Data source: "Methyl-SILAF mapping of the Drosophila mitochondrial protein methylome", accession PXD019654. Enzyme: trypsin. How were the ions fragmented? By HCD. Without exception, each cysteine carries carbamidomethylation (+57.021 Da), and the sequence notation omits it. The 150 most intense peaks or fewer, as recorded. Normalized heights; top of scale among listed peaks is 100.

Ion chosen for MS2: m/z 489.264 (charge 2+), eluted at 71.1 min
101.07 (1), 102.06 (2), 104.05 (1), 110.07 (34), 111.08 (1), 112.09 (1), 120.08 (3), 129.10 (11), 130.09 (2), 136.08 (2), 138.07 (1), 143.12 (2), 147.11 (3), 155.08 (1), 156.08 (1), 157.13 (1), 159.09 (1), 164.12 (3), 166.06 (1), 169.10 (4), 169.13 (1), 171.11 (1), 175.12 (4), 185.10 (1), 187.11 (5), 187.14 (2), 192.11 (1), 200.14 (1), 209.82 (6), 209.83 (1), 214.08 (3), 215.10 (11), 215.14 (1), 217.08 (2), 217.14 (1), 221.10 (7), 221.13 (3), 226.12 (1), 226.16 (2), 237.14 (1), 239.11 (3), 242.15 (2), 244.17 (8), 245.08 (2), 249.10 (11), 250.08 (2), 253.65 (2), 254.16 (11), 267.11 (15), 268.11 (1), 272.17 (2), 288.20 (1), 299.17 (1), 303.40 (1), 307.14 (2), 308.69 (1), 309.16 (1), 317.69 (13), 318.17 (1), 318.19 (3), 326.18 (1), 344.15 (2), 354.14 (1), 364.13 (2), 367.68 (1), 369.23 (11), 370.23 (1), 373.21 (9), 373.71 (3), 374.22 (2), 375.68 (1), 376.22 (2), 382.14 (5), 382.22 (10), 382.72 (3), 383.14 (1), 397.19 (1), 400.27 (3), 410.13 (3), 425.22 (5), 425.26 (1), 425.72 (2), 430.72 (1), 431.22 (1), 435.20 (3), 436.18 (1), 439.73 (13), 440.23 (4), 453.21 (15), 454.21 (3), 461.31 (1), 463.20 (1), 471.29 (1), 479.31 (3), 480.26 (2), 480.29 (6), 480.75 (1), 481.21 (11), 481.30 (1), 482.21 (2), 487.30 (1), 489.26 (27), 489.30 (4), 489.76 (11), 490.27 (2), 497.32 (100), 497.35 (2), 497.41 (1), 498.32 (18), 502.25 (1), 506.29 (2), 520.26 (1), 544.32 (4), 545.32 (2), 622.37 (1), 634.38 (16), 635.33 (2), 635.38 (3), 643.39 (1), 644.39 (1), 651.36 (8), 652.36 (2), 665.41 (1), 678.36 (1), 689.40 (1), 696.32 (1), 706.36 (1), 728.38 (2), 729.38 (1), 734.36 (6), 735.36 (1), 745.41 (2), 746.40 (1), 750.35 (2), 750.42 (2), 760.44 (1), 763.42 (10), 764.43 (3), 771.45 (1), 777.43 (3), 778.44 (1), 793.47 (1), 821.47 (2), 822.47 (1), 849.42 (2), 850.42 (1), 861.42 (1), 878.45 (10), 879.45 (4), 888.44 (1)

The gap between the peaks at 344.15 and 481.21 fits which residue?
Subtraction gives 137.06, which matches the residue mass of histidine (H) (137.06).

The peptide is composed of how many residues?
It has 8 residues.

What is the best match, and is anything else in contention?
VDEHPRPK, probability 99%

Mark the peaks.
{"102.06": "imm(E)", "110.07": "imm(H)", "111.08": "imm(H) isotope", "112.09": "imm(R-NH3)", "129.10": "y1-H2O", "130.09": "y1-NH3", "147.11": "y1", "187.11": "a2", "215.10": "b2", "217.08": "internal-DE-CO", "226.16": "y2-H2O", "239.11": "internal-EH-CO", "244.17": "y2", "245.08": "internal-DE", "249.10": "internal-EH-H2O", "254.16": "internal-PR", "267.11": "internal-EH", "268.11": "internal-EH isotope", "317.69": "y5++", "318.19": "y5++ isotope", "344.15": "b3", "364.13": "internal-DEH-H2O", "367.68": "b6++", "373.21": "y6-H2O++", "373.71": "y6-H2O++ isotope", "374.22": "y6-H2O++ 2nd isotope", "382.14": "internal-DEH", "382.22": "y6++", "382.72": "y6++ isotope", "383.14": "internal-DEH isotope", "400.27": "y3", "430.72": "y7-H2O++", "431.22": "y7-NH3++", "439.73": "y7++", "440.23": "y7++ isotope", "453.21": "a4", "454.21": "a4 isotope", "463.20": "b4-H2O", "479.31": "y4-H2O", "480.26": "p-H2O++", "480.29": "y4-NH3", "481.21": "b4", "481.30": "y4-NH3 isotope", "482.21": "b4 isotope", "489.26": "p++", "489.76": "p++ isotope", "490.27": "p++ 2nd isotope", "497.32": "y4", "498.32": "y4 isotope", "520.26": "internal-EHPR", "634.38": "y5", "635.38": "y5 isotope", "706.36": "a6", "734.36": "b6", "735.36": "b6 isotope", "745.41": "y6-H2O", "746.40": "y6-NH3", "763.42": "y6", "764.43": "y6 isotope", "861.42": "y7-NH3", "878.45": "y7", "879.45": "y7 isotope"}

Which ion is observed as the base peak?
The peak at m/z 497.32 comes from y4, that is, the last 4 residues (PRPK), charge 1+.

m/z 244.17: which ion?
mz=244.17; ion=y2; description=the last 2 residues (PK), charge 1+

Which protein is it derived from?
HL08109p (Acaa, Q9VL70), residues 221 to 228.